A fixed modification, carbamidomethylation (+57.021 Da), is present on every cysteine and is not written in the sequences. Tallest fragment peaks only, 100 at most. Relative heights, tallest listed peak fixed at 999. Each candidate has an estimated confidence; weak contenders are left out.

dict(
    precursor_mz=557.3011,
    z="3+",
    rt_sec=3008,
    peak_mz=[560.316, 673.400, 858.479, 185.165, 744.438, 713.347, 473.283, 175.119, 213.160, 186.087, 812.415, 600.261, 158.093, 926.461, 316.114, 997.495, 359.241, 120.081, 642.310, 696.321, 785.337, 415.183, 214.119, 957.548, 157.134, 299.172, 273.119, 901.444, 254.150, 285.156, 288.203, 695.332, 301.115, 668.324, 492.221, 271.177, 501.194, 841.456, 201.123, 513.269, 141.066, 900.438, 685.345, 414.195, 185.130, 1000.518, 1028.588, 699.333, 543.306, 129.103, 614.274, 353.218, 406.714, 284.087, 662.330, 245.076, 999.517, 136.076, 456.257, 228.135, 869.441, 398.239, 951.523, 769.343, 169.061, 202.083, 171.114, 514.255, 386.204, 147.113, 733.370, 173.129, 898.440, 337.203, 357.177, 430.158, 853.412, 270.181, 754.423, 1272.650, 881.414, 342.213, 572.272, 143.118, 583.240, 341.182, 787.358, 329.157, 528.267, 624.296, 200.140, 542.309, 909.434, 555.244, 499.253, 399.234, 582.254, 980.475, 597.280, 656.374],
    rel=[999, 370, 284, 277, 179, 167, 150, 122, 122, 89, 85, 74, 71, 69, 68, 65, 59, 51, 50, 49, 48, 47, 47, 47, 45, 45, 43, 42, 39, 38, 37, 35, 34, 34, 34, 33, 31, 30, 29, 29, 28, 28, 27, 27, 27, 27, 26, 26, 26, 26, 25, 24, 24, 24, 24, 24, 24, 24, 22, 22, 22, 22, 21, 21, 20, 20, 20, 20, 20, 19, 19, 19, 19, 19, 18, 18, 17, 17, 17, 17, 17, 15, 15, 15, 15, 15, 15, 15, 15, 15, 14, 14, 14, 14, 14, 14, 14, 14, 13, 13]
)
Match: VIGQDEAVNAISNAIR - very high, 99%
Molecular formula: C70H120N22O25; Monoisotopic mass: 1668.8795 Da; Bond coverage: 14 of 15; Protein's organism: Photorhabdus laumondii; Residues whose order the peaks leave open: V1-I2
Peak labels: 175.12: y1 +R; 288.20: y2 +I; 359.24: y3 +A; 473.28: y4 +N; 560.32: y5 +S; 673.40: y6 +I; 337.20: y6++; 744.44: y7 +A; 858.48: y8 +N; 957.55: y9 +V; 1028.59: y10 +A; 1272.65: y12 +DE; 213.16: b2 +VI; 270.18: b3 +G; 398.24: b4 +Q; 513.27: b5 +D; 642.31: b6 +E; 713.35: b7 +A; 812.42: b8 +V; 926.46: b9 +N; 997.50: b10 +A; 158.09: y1-NH3; 271.18: y2-NH3; 342.21: y3-NH3; 456.26: y4-NH3; 542.31: y5-H2O; 656.37: y6-NH3; 841.46: y8-NH3; 624.30: b6-H2O; 695.33: b7-H2O; 696.32: b7-NH3; 909.43: b9-NH3; 980.48: b10-NH3; 185.17: a2; 685.35: a7; 143.12: internal IG-CO; 157.13: internal AI-CO; 171.11: internal IG; 173.13: internal IS-CO; 185.13: internal AI; 186.09: internal GQ; 201.12: internal IS; 202.08: internal SN; 214.12: internal VN; 245.08: internal DE; 273.12: internal SNA; 285.16: internal AVN; 299.17: internal IGQ; 301.12: internal GQD; 316.11: internal DEA; 386.20: internal NAIS; 414.20: internal IGQD; 415.18: internal DEAV; 430.16: internal GQDE
Likely also present: RGDYLGATVQVIPHITNEIK (4+, m/z 556.81): 147.11: y1; 329.16: b3; 492.22: b4; 662.33: b6; 733.37: b7; 951.52: y8

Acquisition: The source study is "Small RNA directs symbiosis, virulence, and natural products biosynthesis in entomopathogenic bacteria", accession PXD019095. Organism of origin: Photorhabdus laumondii. The peptides result from digestion with trypsin. These spectra were measured on Q Exactive.